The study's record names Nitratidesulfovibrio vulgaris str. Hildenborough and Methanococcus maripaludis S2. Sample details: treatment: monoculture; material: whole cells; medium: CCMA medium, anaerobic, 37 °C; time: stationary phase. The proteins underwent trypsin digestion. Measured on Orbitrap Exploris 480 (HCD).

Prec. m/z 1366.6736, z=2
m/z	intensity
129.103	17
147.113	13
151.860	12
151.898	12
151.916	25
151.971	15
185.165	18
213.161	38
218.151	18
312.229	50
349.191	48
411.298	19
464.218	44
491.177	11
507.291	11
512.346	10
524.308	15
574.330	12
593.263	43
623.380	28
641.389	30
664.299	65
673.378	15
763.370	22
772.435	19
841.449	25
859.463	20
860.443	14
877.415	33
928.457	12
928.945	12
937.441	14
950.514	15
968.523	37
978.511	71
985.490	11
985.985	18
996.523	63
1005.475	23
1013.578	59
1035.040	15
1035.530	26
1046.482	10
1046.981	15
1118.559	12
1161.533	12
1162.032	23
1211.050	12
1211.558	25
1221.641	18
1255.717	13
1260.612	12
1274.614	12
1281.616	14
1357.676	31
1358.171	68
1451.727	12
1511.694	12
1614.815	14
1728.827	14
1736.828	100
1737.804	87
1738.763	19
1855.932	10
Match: VIVVTEMSHPGATEYLQNVAEDMAK (prob. 0.99)
PTMs: none
Precursor error: +4.7 ppm
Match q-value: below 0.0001
Organism: Methanococcus maripaludis
Marked peaks: [(129.103, "y1-18"), (147.113, "y1"), (185.165, "a2"), (213.161, "b2"), (218.151, "y2"), (312.229, "b3"), (349.191, "y3"), (411.298, "b4"), (464.218, "y4"), (512.346, "b5"), (593.263, "y5"), (623.380, "b6-18"), (641.389, "b6"), (664.299, "y6"), (763.370, "y7"), (772.435, "b7"), (841.449, "b8-18"), (859.463, "b8"), (877.415, "y8"), (937.441, "y17^2+"), (968.523, "a9"), (978.511, "b9-18"), (985.490, "b18^2+"), (985.985, "b18^2+ isotope"), (996.523, "b9"), (1005.475, "y9"), (1046.482, "y19^2+"), (1046.981, "y19^2+ isotope"), (1118.559, "y10"), (1161.533, "y21^2+"), (1162.032, "y21^2+ isotope"), (1211.050, "y22^2+"), (1211.558, "y22^2+ isotope"), (1221.641, "b12"), (1281.616, "y11"), (1357.676, "precursor-18^2+"), (1358.171, "precursor-17^2+"), (1451.727, "b14"), (1511.694, "y13"), (1736.828, "y16"), (1855.932, "b17")]